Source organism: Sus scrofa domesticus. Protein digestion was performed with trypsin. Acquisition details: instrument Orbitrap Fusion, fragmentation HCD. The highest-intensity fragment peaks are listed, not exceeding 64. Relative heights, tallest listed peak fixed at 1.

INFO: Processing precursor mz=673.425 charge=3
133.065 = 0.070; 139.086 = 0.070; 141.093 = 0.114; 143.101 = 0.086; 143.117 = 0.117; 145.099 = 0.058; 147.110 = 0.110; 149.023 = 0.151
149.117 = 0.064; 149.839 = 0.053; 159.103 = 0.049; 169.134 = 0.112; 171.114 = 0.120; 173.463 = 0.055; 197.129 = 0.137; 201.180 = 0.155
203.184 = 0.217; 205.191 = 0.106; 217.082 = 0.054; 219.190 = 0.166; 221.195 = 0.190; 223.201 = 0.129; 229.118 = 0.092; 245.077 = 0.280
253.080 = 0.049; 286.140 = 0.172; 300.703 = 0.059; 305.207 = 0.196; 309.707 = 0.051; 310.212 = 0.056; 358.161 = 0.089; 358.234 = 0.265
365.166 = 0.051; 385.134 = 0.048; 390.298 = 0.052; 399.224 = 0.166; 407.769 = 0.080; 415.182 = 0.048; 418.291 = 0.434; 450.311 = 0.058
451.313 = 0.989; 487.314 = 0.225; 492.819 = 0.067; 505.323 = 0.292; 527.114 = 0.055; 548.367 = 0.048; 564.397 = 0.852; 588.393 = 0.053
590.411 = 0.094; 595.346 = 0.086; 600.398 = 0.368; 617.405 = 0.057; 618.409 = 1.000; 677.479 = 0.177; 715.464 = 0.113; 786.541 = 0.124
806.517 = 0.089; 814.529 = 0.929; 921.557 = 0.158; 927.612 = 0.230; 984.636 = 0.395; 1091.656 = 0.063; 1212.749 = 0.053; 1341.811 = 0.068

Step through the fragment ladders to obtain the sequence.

The precursor at m/z 673.425 with charge 3+ has a neutral mass of 2017.253 Da.

Reading from the C-terminal end, the y series starts at water plus a proton (19.018):
y1 451.313: +432.295 = K(+304.21)
y2 564.397: +113.084 = L/I
y3 677.479: +113.082 = L/I
y4 806.517: +129.038 = E
y5 921.557: +115.040 = D
y7 1091.656: +170.099 = maybe A + V, or G + L/I; order not shown
Step from the last y ion to MH+: 926.60 = a gap of unknown composition

We read the b series from the N-terminus, starting from a proton (1.007):
b1 418.291: +417.284 = L/I with the terminal +304.21
b2 505.323: +87.032 = S
b3 618.409: +113.086 = L/I
b4 715.464: +97.055 = P
b5 814.529: +99.065 = V
b6 927.612: +113.083 = L/I
b7 984.636: +57.024 = G
b9 1212.749: +228.113 = maybe D + L/I, or E + V, or M + P; order not shown
b10 1341.811: +129.062 = E
Between the last b ion and the whole peptide (MH+ - H2O): 658.44 = a gap of unknown composition

The complement of y 921.557 lies 113.07 from b 984.636: L/I

The peptide assignment is (itraq8)-ISLPVIGLDEILK(itraq8), for which the calculated mass is 2017.265 Da. The mass differences alone cannot distinguish L from I.

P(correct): 0.99
Fragment matches: IG-CO internal at 143.117, PV-CO internal at 169.134, IG internal at 171.114, PV internal at 197.129, DE-CO internal at 217.082, LD internal at 229.118, DE internal at 245.077, GLD internal at 286.140, LPV internal at 310.212, LDE internal at 358.161, a1+ at 390.298, IGLD internal at 399.224, GLDE internal at 415.182, b1+ at 418.291, y1+ at 451.313, b2-H2O+ at 487.314, b2+ at 505.323, y2+ at 564.397, a3+ at 590.411, b3-H2O+ at 600.398, b3+ at 618.409, y3+ at 677.479, b4+ at 715.464, y4+ at 806.517, b5+ at 814.529, y5+ at 921.557, b6+ at 927.612, b7+ at 984.636, y7+ at 1091.656, b9+ at 1212.749, b10+ at 1341.811